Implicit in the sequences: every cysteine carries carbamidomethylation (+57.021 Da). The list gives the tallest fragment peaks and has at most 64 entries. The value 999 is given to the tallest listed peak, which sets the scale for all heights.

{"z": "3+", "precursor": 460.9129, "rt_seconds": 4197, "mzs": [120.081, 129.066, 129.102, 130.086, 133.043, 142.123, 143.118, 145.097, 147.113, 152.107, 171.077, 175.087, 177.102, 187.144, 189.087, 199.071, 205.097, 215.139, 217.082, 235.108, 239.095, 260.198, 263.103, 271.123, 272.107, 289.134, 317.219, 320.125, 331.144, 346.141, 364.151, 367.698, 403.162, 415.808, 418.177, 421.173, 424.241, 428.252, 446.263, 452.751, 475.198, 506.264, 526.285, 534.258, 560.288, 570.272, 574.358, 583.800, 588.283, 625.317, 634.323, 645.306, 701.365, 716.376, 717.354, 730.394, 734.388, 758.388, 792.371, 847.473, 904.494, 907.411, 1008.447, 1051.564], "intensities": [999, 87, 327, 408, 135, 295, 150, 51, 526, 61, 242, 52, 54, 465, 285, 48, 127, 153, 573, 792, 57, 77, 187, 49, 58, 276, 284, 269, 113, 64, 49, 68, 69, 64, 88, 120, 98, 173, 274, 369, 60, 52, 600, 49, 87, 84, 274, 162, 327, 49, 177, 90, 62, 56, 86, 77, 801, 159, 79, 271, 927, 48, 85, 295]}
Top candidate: ITDFGLCKEGIK, confident
Modifications: only the fixed ones
Calculated monoisotopic mass: 1379.7119 Da
Precursor error: +3.6 ppm
Matched intensity: 82%
Bond coverage: 11 of 11
Source protein: RAC-alpha serine/threonine-protein kinase (AKT1, P31749)
Position in protein: 290-301
Species: Homo sapiens
Residues whose order the peaks leave open: none
Peak assignments:
* 120.081 = immonium F
* 129.102 = y1-H2O
* 130.086 = y1-NH3
* 133.043 = immonium C(cam)
* 147.113 = y1
* 177.102 = int. FG-CO
* 187.144 = a2
* 189.087 = int. TD-CO
* 199.071 = int. TD-H2O
* 205.097 = int. FG
* 215.139 = b2
* 217.082 = int. TD
* 235.108 = int. DF-CO
* 260.198 = y2
* 263.103 = int. DF
* 289.134 = int. CK
* 317.219 = y3
* 320.125 = int. DFG
* 331.144 = int. GLC
* 346.141 = int. TDF-H2O
* 364.151 = int. TDF
* 367.698 = y6²⁺
* 418.177 = int. CKE
* 421.173 = int. TDFG
* 424.241 = y7²⁺
* 428.252 = y4-H2O
* 446.263 = y4
* 452.751 = y8²⁺
* 475.198 = int. CKEG
* 506.264 = a5
* 526.285 = y9²⁺
* 534.258 = b5
* 574.358 = y5
* 583.800 = y10²⁺
* 625.317 = y11-H2O²⁺
* 634.323 = y11²⁺
* 716.376 = y6-H2O
* 734.388 = y6
* 847.473 = y7
* 904.494 = y8
* 1051.564 = y9

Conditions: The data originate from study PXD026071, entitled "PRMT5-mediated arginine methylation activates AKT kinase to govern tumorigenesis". Origin (species): Homo sapiens. Recorded for this sample: strain: HEK293T; material: cells; genotype: HA-AKT1 overexpression; time: 48 h post transfection; extract: HA immunoprecipitation, AKT1 gel band. The sample was digested using trypsin. Instrument used: Orbitrap Fusion Lumos. Fragmentation used: HCD.